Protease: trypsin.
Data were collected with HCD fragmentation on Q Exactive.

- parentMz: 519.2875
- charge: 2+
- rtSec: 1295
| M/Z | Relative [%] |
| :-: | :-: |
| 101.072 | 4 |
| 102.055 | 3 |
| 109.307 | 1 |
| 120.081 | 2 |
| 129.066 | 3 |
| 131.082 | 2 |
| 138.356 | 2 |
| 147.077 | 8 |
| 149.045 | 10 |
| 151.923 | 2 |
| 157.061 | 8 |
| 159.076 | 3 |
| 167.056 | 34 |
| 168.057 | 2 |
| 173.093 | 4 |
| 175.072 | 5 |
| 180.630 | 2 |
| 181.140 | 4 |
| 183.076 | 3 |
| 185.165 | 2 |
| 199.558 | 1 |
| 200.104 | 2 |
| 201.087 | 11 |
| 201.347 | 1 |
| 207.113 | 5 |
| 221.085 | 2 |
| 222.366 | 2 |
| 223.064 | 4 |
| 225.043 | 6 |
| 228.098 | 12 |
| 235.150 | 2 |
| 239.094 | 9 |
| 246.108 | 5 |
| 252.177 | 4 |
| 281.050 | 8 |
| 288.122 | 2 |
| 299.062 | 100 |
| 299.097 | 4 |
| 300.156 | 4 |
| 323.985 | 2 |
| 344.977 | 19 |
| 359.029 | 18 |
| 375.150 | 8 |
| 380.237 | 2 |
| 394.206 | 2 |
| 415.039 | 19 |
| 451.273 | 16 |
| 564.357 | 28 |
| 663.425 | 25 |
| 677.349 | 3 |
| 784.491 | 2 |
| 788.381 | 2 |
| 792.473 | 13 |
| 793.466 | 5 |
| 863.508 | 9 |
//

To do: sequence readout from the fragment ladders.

Precursor record: m/z 519.2875 | charge 2+ | neutral mass 1036.560 Da.

With water plus a proton (19.018) as the starting point, the y ladder from the C-terminus reads:
y1 181.140: +162.122 = R(+6.02)
y2 252.177: +71.037 = A
y3 380.237: +128.060 = Q
y4 451.273: +71.036 = A
y5 564.357: +113.084 = L/I
y6 663.425: +99.068 = V
y7 792.473: +129.048 = E
y8 863.508: +71.035 = A
Going from the last y ion to the whole peptide (MH+): 174.06 = possibly A + C, or S + S (order not shown)

Beginning at a proton (1.007), read the b ions from the N-terminus:
b2 175.072: +174.065 = possibly A + C, or S + S (order not shown)
b3 246.108: +71.036 = A
b4 375.150: +129.042 = E

Result: [gap 174.065]AEVLAQAR(+6), incomplete where a mass is shown. L stands for leucine or isoleucine, which have the same mass.

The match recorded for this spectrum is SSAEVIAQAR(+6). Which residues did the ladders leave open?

SS weighs 174.064, for the gap of 174.065.
Total: 1036.561 Da calculated, 1036.560 Da from the precursor.

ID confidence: confident
Peak identities:
101.072 imm Q
102.055 imm E
147.077 a2
157.061 b2-H2O
175.072 b2
181.140 y1
228.098 b3-H2O
235.150 y2-NH3
246.108 b3
252.177 y2
288.122 int(SAE)
300.156 int(AEV)
375.150 b4
380.237 y3
451.273 y4
564.357 y5
663.425 y6
792.473 y7
863.508 y8